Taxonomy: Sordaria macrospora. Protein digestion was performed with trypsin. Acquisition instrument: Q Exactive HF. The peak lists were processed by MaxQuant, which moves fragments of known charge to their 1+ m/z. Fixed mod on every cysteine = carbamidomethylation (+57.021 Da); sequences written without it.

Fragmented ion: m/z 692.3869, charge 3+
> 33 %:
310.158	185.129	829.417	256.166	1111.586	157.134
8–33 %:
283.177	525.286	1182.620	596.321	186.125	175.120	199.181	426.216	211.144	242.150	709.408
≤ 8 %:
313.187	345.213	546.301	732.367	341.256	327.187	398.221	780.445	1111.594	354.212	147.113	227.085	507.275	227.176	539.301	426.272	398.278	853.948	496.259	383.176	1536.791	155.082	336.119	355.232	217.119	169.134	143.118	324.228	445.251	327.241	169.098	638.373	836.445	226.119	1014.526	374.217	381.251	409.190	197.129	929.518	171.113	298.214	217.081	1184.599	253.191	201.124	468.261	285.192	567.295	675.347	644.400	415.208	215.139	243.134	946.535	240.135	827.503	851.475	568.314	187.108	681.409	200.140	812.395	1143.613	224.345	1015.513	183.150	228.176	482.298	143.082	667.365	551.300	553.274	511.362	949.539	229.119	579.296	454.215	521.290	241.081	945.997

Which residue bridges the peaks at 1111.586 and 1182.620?
Observed 71.034, residue mass 71.037, matched to alanine (A).

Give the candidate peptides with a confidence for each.
LAALGLK[+226.0776]APGKPGETAAQR, 0.90

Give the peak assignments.
* 175.120 = y1
* 374.217 = y3
* 445.251 = y4
* 546.301 = y5
* 675.347 = y6
* 732.367 = y7
* 829.417 = y8
* 415.208 = y8^2
* 1014.526 = y10
* 1111.586 = y11
* 1182.620 = y12
* 1536.791 = y13
* 853.948 = y15^2
* 945.997 = y17^2
* 185.129 = b2
* 256.166 = b3
* 426.272 = b5
* 851.475 = b16^2
* 812.395 = y8-NH3
* 551.300 = b10-NH3^2
* 157.134 = a2
* 398.278 = a5
* 143.082 = int AA
* 143.118 = int LG-CO
* 155.082 = int PG
* 169.098 = int AP
* 171.113 = int LG
* 186.125 = int GK
* 226.119 = int APG
* 242.150 = int ALG
* 283.177 = int PGK
* 313.187 = int AALG
* 354.212 = int APGK
* 355.232 = int ALGL
* 398.221 = int K[+226.0776]A-CO
* 426.216 = int K[+226.0776]A
* 468.261 = int LK[+226.0776]
* 525.286 = int GLK[+226.0776]
* 539.301 = int LK[+226.0776]A
* 596.321 = int GLK[+226.0776]A
* 638.373 = int LGLK[+226.0776]

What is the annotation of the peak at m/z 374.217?
The peak at m/z 374.217 is y3: the last 3 residues (AQR), charge 1+.

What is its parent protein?
Actin cytoskeleton-regulatory complex protein PAN1 (SMACR_05347, A0A8S8ZSI4), residues 990 to 1008.